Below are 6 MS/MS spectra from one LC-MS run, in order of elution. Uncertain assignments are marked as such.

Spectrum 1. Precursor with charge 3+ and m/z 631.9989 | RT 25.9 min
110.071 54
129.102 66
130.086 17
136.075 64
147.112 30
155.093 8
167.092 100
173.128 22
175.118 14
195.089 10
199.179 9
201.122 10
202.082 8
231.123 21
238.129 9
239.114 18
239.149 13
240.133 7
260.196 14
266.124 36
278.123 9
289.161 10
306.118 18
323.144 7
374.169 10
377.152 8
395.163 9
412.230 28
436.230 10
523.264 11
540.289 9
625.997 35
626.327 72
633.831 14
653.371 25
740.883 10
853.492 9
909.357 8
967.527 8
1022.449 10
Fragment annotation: imm(H) 110.071 | y1-H2O 129.102 | y1-NH3 130.086 | imm(Y) 136.075 | y1 147.112 | y2-NH3 201.122 | internal NS 202.082 | internal HQ-CO 238.129 | b2-H2O 239.149 | b2-NH3 240.133 | internal HQ 266.124 | internal QH[Carbamidomethyl] 323.144 | y3 412.230 | internal LQH[Carbamidomethyl] 436.230 | y4-NH3 523.264 | y4 540.289 | precursor-H2O+++ 625.997 | precursor-NH3+++ 626.327 | y5 653.371 | y7 853.492 | y8 967.527
Peptide: QKHQEYLNSILQH[Carbamidomethyl]AK (confidence 0.40)

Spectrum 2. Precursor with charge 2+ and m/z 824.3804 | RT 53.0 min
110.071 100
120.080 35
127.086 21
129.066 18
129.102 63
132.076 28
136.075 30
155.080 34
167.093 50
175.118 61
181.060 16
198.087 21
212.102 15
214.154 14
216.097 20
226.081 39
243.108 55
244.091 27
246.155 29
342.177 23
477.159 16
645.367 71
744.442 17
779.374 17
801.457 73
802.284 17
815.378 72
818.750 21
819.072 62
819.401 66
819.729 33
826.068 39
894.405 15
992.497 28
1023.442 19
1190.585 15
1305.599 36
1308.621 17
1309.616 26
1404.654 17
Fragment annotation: imm(Y) 136.075 | y1 175.118 | a2 216.097 | b2-H2O 226.081 | b2 244.091 | y2 246.155 | y6 645.367 | y7 744.442 | y8 801.457 | precursor-H2O++ 815.378 | y11 1190.585 | y12 1305.599 | y13 1404.654
Peptide: QDVDD[Dehydrated]EYGVSQALAR (confidence 0.60) / QDVDDE[Dehydrated]YGVSQALAR (confidence 0.25)

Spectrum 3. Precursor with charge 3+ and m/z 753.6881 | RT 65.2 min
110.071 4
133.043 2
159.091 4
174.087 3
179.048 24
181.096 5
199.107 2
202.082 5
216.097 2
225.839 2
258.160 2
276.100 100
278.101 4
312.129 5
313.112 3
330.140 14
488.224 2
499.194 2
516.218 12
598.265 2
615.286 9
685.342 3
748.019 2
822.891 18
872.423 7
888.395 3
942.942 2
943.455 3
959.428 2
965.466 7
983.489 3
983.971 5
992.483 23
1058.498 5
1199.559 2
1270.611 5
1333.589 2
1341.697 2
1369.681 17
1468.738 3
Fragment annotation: imm(H) 110.071 | imm(C(cam)) 133.043 | imm(W) 159.091 | a2 174.087 | y1 179.048 | internal PT-H2O 181.096 | internal PT 199.107 | b2 202.082 | internal SQ 216.097 | y2 276.100 | b3-H2O 312.129 | b3-NH3 313.112 | b3 330.140 | a4 488.224 | b4-NH3 499.194 | b4 516.218 | b5-NH3 598.265 | b5 615.286 | precursor-NH3+++ 748.019 | y15++ 822.891 | y16++ 872.423 | b17++ 942.942 | y17++ 965.466 | b18-NH3++ 983.971 | b18++ 992.483 | y12 1333.589
Peptide: NSQWVPTLPNSSHHLDAVPC[Carbamidomethyl] (confidence 0.90)
Bond coverage: 8 of 19
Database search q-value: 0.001

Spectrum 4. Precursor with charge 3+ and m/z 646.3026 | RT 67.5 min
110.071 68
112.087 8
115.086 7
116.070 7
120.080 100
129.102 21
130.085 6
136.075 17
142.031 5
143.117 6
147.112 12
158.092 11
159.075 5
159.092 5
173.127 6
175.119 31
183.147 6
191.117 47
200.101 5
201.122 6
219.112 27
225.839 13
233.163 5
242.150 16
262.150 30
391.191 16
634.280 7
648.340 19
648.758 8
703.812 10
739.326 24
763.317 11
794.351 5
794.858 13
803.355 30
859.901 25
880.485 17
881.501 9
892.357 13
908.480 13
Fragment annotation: imm(H) 110.071 | imm(R-NH3) 112.087 | imm(F) 120.080 | y1-NH3 158.092 | y1 175.119 | a2 191.117 | internal QA 200.101 | b2 219.112 | internal LQ 242.150 | y2 262.150 | y3 391.191 | y5 634.280 | y11++ 703.812 | y12++ 739.326 | y6 763.317 | y13-H2O++ 794.351 | y13++ 803.355 | y14++ 859.901 | a8 880.485 | y7 892.357 | b8 908.480
Peptide: AFLQAILEHEEQDESR, carrying a sodium ion in place of a proton (+21.982 Da) at an undetermined site (confidence 0.90)

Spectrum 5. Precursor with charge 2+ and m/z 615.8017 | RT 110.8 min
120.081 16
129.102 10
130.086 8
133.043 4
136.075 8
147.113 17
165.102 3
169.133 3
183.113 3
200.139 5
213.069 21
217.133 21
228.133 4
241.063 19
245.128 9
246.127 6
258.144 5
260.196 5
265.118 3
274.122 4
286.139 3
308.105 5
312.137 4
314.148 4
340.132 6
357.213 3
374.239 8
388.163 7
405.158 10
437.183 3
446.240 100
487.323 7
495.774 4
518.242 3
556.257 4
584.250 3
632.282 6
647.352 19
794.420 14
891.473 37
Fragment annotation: imm(F) 120.081 | y1-H2O 129.102 | y1-NH3 130.086 | imm(C(cam)) 133.043 | y1 147.113 | internal LN-CO 200.139 | a2 213.069 | internal PF-CO 217.133 | internal LN 228.133 | b2 241.063 | internal PF 245.128 | internal C[Carbamidomethyl]L-CO 246.127 | y2 260.196 | internal C[Carbamidomethyl]L 274.122 | internal FC[Carbamidomethyl] 308.105 | a3 312.137 | b3 340.132 | y3-NH3 357.213 | y3 374.239 | internal C[Carbamidomethyl]LN 388.163 | internal PFC[Carbamidomethyl] 405.158 | b4 437.183 | y7++ 446.240 | y4 487.323 | y8++ 495.774 | internal PFC[Carbamidomethyl]L 518.242 | a5 556.257 | b5 584.250 | internal PFC[Carbamidomethyl]LN 632.282 | y5 647.352 | y6 794.420 | y7 891.473
Peptide: C[Pyro-carbamidomethyl]PVPFC[Carbamidomethyl]LNIK (confidence 0.75)

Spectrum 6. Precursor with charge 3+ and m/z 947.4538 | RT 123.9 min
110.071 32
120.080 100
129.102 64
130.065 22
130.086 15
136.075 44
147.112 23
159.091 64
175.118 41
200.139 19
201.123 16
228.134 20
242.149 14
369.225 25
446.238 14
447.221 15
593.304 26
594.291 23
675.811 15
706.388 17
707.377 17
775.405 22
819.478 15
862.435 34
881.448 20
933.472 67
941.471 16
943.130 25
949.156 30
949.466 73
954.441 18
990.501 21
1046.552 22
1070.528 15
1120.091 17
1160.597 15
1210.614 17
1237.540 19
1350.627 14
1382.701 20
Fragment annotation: imm(F) 120.080 | imm(W) 159.091 | y1 175.118 | y7 775.405 | y8 862.435 | y9 933.472 | y10 1046.552 | y11 1160.597
Peptide: EN[Deamidated]C[Carbamidomethyl]TLQFESAWVLTNIASGNSLQTR (confidence 0.55) / ENC[Carbamidomethyl]TLQFESAWVLTNIASGNSLQTR as its M+1 isotope (confidence 0.20) / ENC[Carbamidomethyl]TLQ[Deamidated]FESAWVLTNIASGNSLQTR (confidence 0.10)

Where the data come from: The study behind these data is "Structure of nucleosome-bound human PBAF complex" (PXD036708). The sample was obtained from Homo sapiens. Conditions of this sample: strain: Expi293F; material: purified recombinant PBAF complex bound to acetylated nucleosome; treatment: DSS cross-linking with ADP-BeF3. Proteins were subjected to digestion with trypsin. Recorded with HCD fragmentation (instrument: Q Exactive).